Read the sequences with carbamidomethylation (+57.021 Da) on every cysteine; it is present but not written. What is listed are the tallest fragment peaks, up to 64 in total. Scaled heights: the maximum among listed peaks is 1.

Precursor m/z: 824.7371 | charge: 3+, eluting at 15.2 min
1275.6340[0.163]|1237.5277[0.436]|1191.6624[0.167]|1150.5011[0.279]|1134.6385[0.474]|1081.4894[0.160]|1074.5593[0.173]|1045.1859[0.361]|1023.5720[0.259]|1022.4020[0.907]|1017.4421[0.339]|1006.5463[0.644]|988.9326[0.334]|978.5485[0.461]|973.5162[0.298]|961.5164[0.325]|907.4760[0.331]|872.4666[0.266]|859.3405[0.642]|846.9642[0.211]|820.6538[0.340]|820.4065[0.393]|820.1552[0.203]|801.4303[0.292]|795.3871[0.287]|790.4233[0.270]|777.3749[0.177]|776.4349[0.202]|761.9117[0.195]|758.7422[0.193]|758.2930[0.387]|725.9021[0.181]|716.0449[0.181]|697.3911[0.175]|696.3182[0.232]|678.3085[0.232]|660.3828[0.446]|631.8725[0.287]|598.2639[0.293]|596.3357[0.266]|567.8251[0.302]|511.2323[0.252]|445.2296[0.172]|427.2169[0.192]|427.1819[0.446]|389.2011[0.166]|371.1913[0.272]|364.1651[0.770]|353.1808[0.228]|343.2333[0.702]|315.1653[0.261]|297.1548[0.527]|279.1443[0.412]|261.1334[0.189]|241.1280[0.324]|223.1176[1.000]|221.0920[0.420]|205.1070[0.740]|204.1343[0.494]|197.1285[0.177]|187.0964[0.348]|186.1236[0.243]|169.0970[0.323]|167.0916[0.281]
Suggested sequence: PAEEPATVTATESNTTATEEVPVK
Assignment confidence: 90%
Modified residues: none; Share of listed intensity explained: 17%; Bond coverage: 10 of 23; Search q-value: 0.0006; From protein: A-kinase anchor protein 200 (Akap200, Q9VLL3); Location: 243-266; Protein's organism: Drosophila melanogaster
Interpreted peaks: {"b2": 169.0970, "y3": 343.2333, "b4": 427.1819, "b7-H2O": 678.3085, "b7": 696.3182, "b8-H2O": 777.3749, "b8": 795.3871, "y7": 801.4303, "y8": 872.4666, "y9": 973.5162, "y10": 1074.5593, "y12": 1275.6340}

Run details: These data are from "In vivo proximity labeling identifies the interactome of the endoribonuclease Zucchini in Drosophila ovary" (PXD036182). The analysed material came from Drosophila melanogaster. Recorded for this sample: material: ovary; genotype: transgenic Zucchini-TurboID; treatment: bait: Zucchini-TurboID; extract: streptavidin-enriched biotinylated peptides. Digestion: trypsin. Fragmentation by HCD; spectra measured on Orbitrap Eclipse.